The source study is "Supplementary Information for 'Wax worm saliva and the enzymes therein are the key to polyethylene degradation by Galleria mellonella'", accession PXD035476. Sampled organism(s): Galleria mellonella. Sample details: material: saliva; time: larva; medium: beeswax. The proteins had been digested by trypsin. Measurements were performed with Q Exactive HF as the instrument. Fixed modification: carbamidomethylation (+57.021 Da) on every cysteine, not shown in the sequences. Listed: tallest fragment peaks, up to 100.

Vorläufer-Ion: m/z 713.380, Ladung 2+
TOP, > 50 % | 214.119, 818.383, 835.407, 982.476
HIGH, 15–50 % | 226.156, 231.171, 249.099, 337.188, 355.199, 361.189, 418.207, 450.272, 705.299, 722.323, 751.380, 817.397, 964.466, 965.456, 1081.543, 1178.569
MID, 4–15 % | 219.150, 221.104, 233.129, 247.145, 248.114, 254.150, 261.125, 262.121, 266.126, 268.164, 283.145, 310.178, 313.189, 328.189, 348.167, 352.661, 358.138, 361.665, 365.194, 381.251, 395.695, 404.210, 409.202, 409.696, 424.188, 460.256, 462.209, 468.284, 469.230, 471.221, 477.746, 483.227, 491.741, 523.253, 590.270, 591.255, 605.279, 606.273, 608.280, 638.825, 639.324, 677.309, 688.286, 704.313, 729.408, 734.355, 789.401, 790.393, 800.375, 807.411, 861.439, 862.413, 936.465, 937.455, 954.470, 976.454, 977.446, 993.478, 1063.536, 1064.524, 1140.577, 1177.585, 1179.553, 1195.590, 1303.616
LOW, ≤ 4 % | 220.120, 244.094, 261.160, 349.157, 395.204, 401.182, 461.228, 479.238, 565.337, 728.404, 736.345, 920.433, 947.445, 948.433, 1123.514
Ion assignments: 214.119 -> internal VN | 219.150 -> internal FV-CO | 231.171 -> y2 | 244.094 -> internal NE | 247.145 -> internal FV | 248.114 -> b2-H2O | 249.099 -> b2-NH3 | 261.160 -> internal LF | 266.126 -> b2 | 313.189 -> internal VNV | 328.189 -> y3-NH3 | 348.167 -> b3-NH3 | 352.661 -> b6-H2O++ | 358.138 -> internal NEN | 361.189 -> internal FVN | 361.665 -> b6++ | 365.194 -> b3 | 409.202 -> b7-H2O++ | 409.696 -> b7-NH3++ | 418.207 -> b7++ | 460.256 -> internal FVNV | 461.228 -> b4-H2O | 462.209 -> b4-NH3 | 471.221 -> internal NENL | 479.238 -> b4 | 483.227 -> b8-NH3++ | 491.741 -> b8++ | 590.270 -> b5-H2O | 591.255 -> b5-NH3 | 608.280 -> b5 | 638.825 -> b11-H2O++ | 639.324 -> b11-NH3++ | 704.313 -> b6-H2O | 705.299 -> b6-NH3 | 722.323 -> b6 | 807.411 -> a7 | 817.397 -> b7-H2O | 818.383 -> b7-NH3 | 835.407 -> b7 | 964.466 -> b8-H2O | 965.456 -> b8-NH3 | 982.476 -> b8 | 1063.536 -> b9-H2O | 1064.524 -> b9-NH3 | 1081.543 -> b9 | 1177.585 -> b10-H2O | 1178.569 -> b10-NH3 | 1195.590 -> b10
Putative peptide: QHVNENLFVNVL - 0.99
PTMs: none | Formula: C64H100N18O19 | Monoisotopic mass: 1424.7412 Da | Backbone bonds with an ion: 9 of 11